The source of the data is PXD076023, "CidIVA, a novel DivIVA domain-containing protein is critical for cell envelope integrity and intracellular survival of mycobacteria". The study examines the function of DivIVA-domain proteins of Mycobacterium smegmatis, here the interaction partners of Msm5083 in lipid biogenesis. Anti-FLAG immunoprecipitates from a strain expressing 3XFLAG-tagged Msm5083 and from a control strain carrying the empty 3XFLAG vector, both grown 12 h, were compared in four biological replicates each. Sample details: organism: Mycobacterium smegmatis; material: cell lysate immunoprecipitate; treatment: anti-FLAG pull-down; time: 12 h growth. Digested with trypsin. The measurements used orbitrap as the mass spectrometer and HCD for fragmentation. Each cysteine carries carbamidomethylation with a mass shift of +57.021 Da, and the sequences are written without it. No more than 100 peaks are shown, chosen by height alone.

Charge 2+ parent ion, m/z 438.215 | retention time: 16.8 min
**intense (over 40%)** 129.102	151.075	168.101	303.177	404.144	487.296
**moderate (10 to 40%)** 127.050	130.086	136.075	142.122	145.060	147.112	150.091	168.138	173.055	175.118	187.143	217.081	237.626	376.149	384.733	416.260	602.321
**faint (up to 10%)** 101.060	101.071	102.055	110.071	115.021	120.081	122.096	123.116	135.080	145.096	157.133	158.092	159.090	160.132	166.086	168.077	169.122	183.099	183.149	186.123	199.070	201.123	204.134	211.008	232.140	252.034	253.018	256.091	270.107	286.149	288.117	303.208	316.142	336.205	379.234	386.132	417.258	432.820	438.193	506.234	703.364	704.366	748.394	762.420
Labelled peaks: y1 = 175.12, y2 = 232.14, y3 = 303.18, y4 = 416.26, y5 = 487.30, y6 = 602.32, y7 = 703.36, b2 = 173.06, y1-NH3 = 158.09, y3-NH3 = 286.15, b3-H2O = 256.09, a2 = 145.06, internal TDA-H2O = 270.11, internal TDA = 288.12, y7 iso1 = 704.37
Sequence: GDTDAIAGR - 99%
Share of listed intensity explained: 26% | Bond coverage: 7 of 8 | Termini: one end was not made by the enzyme